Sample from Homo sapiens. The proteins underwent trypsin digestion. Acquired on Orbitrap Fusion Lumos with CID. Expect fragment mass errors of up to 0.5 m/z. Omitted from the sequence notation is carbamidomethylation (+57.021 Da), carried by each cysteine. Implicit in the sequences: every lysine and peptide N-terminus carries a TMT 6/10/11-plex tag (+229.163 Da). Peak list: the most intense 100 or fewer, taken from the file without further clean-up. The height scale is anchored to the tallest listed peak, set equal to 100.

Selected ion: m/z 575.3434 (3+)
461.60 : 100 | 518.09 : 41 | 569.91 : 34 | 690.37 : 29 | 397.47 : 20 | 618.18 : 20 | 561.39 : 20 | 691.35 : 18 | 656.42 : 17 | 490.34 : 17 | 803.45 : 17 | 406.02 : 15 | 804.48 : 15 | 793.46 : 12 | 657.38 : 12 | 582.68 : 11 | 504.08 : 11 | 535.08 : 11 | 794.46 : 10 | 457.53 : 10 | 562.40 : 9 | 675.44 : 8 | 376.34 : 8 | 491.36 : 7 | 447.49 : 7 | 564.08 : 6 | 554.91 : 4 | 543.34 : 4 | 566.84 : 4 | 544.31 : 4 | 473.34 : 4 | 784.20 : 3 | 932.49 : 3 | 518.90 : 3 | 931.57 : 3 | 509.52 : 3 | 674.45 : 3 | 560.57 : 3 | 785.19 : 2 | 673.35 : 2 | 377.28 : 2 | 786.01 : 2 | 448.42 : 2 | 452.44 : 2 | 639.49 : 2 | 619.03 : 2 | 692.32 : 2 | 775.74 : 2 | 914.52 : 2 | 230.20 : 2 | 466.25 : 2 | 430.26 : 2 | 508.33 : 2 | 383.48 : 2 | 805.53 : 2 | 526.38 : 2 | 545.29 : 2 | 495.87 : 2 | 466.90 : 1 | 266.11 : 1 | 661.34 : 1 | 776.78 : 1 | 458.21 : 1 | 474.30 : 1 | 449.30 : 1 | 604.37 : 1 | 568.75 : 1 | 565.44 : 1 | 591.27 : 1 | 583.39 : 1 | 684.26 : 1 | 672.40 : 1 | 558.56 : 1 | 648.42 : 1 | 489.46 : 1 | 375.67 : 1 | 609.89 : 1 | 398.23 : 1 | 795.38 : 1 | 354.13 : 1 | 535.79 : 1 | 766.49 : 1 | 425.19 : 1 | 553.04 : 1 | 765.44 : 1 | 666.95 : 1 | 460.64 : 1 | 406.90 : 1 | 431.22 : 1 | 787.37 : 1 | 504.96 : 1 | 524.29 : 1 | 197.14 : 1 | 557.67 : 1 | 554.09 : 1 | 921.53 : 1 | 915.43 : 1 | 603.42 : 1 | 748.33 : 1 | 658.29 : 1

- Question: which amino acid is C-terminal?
  K = lysine.

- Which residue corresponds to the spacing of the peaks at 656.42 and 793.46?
  Gap: 137.04 | Match: histidine (H) | Residue mass: 137.06

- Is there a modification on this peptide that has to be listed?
  None.

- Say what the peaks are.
  * 376.34 = y1
* 377.28 = y1 13C
* 397.47 = b5++
* 461.60 = b6++
* 473.34 = y2-NH3
* 474.30 = y2-NH3 13C
* 490.34 = y2
* 491.36 = y2 13C
* 518.09 = b7++
* 535.08 = y7++
* 561.39 = y3
* 562.40 = y3 13C
* 582.68 = b8++ or y8-H2O++
* 618.18 = b9++
* 656.42 = b4
* 673.35 = y4-NH3
* 690.37 = y4
* 793.46 = b5
* 803.45 = y5
* 931.57 = y6

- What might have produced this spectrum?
  AELIHQIEANK [confident]

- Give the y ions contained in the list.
  y1, y2, y3, y4, y5, y6 and y7.

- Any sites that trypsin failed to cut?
  No site was missed.

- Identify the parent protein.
  Centrosomal protein of 290 kDa (CEP290, O15078), residues 2356 to 2366.